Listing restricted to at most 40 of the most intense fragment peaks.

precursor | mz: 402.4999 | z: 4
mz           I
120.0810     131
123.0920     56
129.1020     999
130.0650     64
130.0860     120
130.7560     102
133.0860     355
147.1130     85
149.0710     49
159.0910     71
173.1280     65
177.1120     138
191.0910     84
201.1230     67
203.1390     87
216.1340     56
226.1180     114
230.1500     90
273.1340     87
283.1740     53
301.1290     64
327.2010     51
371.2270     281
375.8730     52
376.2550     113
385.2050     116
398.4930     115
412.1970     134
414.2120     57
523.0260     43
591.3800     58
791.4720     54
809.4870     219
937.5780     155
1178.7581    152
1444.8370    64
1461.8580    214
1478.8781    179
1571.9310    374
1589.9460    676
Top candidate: KNWLKKFASKTKK
Estimated probability: 0.99
Also possible: -
Modifications: none; Chemical formula: C76H127N21O17; Calculated monoisotopic mass: 1605.9719 Da; Error: -0.9 ppm; Bonds covered: 7 of 12; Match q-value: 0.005; Precursor neutral mass: 1605.970 Da
Annotated peaks: 120.0810 imm. F | 129.1020 y1-H2O | 130.0860 y1-NH3 | 147.1130 y1 | 159.0910 imm. W | 226.1180 b2-NH3 | 376.2550 y3 | 412.1970 b3-NH3 | 414.2120 internal-NWL | 591.3800 y5 | 791.4720 y7-H2O | 809.4870 y7 | 937.5780 y8 | 1178.7581 y10 | 1461.8580 y12-NH3 | 1478.8781 y12

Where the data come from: Species sampled: Homo sapiens. Experimental condition: material: leukemic blasts; clinical group: acute myeloid leukemia; extract: MHC class I peptides. Proteolytic digestion was not part of the sample preparation. Data acquired on Q Exactive HF.